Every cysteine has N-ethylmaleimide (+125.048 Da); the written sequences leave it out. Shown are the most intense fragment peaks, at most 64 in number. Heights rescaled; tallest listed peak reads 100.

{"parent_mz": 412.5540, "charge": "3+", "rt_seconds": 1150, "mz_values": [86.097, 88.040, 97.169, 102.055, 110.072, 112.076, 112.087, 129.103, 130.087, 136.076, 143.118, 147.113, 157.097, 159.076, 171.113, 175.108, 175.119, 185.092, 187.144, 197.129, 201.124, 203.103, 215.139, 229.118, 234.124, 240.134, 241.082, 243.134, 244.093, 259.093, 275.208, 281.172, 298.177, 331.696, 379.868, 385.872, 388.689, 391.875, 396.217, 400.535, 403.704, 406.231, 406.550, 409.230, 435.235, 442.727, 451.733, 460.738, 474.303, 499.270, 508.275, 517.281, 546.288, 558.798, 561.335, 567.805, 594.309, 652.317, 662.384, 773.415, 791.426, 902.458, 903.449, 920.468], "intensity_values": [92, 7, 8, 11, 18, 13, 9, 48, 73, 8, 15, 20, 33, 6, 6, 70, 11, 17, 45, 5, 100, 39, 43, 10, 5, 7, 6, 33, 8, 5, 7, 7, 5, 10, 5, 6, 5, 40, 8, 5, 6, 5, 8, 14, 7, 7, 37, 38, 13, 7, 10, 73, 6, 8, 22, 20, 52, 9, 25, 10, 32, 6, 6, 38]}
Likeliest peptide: TTIEETSAQKK
Match confidence: 99%
Competing matches: n/a
Modified residues: none | Formula: C51H90N14O21 | Calculated mass: 1234.6405 Da | Error: -0.3 ppm | Intensity explained: 67% | Source protein: rRNA biogenesis protein RRP5 (Rrp5, Q9VC94) | Position in protein: 1004-1014 | Order taken from the database: A8-Q9
Marked peaks: 86.097 is Imm-L/I; 102.055 is Imm-E; 129.103 is y1-18; 130.087 is y1-17; 147.113 is y1; 159.076 is internal SA; 175.108 is a2; 185.092 is b2-18; 187.144 is internal TI-28; 197.129 is internal TI-18; 203.103 is b2; 215.139 is internal TI; 241.082 is internal EE-18; 243.134 is internal IE; 259.093 is internal EE; 275.208 is y2; 281.172 is y5^2; 298.177 is b3-18; 331.696 is y6^2; 396.217 is y7^2; 406.550 is parent-18^3; 451.733 is y8-18^2; 460.738 is y8^2; 474.303 is y4; 508.275 is y9-18^2; 517.281 is y9^2; 558.798 is y10-18^2; 561.335 is y5; 567.805 is y10^2; 662.384 is y6; 773.415 is y7-18; 791.426 is y7; 902.458 is y8-18; 903.449 is y8-17; 920.468 is y8

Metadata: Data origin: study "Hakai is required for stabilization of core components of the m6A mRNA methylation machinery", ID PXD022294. Sample: Drosophila melanogaster. Sample details: strain: S2R+; material: cells; genotype: control knockdown (lacZ dsRNA). The proteins underwent trypsin digestion. MS instrument: Q Exactive Plus | fragmentation: HCD.